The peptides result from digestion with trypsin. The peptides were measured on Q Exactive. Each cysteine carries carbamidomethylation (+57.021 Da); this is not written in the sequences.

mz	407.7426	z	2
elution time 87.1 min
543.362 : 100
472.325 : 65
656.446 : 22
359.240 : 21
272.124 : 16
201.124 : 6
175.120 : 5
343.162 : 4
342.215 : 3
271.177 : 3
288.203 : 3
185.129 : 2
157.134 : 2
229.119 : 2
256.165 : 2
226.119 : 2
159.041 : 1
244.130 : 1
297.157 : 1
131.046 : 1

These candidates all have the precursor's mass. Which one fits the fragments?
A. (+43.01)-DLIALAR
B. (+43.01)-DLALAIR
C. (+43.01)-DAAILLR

Answer: B, (+43.01)-DLALAIR. Totals of matched b and y ions: 6 for A, 9 for B and 4 for C.

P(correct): 90%
Interpreted peaks:
* 131.046 = a1
* 157.134 = internal LA-CO
* 159.041 = b1
* 175.120 = y1
* 185.129 = internal LA
* 244.130 = a2
* 256.165 = internal ALA
* 271.177 = y2-NH3
* 272.124 = b2
* 288.203 = y2
* 342.215 = y3-NH3
* 343.162 = b3
* 359.240 = y3
* 472.325 = y4
* 543.362 = y5
* 656.446 = y6